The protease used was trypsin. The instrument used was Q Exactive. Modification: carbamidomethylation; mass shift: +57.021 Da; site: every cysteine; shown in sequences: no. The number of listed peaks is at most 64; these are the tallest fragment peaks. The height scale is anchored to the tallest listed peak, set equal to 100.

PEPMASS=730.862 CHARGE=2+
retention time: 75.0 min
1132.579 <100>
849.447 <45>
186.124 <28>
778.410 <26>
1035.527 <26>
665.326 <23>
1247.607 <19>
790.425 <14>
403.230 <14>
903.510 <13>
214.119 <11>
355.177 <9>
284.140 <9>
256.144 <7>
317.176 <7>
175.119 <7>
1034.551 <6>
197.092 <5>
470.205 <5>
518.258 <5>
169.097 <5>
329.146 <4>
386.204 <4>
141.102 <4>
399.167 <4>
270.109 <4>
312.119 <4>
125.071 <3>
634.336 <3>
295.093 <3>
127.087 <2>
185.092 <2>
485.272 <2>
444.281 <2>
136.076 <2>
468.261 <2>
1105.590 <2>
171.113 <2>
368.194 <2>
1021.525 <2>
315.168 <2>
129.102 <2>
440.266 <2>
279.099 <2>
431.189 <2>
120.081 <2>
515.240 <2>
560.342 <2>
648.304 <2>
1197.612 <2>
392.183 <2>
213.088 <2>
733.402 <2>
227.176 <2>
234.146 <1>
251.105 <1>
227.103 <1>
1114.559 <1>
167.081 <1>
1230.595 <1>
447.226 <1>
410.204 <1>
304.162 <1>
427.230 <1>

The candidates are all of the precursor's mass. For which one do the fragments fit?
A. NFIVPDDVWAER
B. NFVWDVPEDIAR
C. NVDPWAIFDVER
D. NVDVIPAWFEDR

Candidate C. How many b and y ions match? 2 for A, 1 for B, 12 for C and 5 for D.

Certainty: 0.99
Peak labels: 1132.579 is y9, 849.447 is y7, 186.124 is a2, 778.410 is y6, 1035.527 is y8, 665.326 is y5, 1247.607 is y10, 403.230 is y3, 214.119 is b2, 355.177 is internal PWA, 284.140 is internal PW, 256.144 is internal PW-CO, 175.119 is y1, 197.092 is b2-NH3, 470.205 is internal DPWA, 518.258 is y4, 329.146 is b3, 386.204 is y3-NH3, 399.167 is internal DPW, 312.119 is b3-NH3, 185.092 is internal DP-CO, 468.261 is internal PWAI, 120.081 is F immonium, 648.304 is y5-NH3, 213.088 is internal DP, 1114.559 is y9-H2O, 447.226 is internal AIFD, 304.162 is y2
Another precursor seems to contribute: LGANAMLGVSMAVAR, charge 2, m/z 730.89; its peaks: 171.113 is b2, 427.230 is b5, 634.336 is y6, 733.402 is y7, 790.425 is y8, 903.510 is y9, 1034.551 is y10, 1105.590 is y11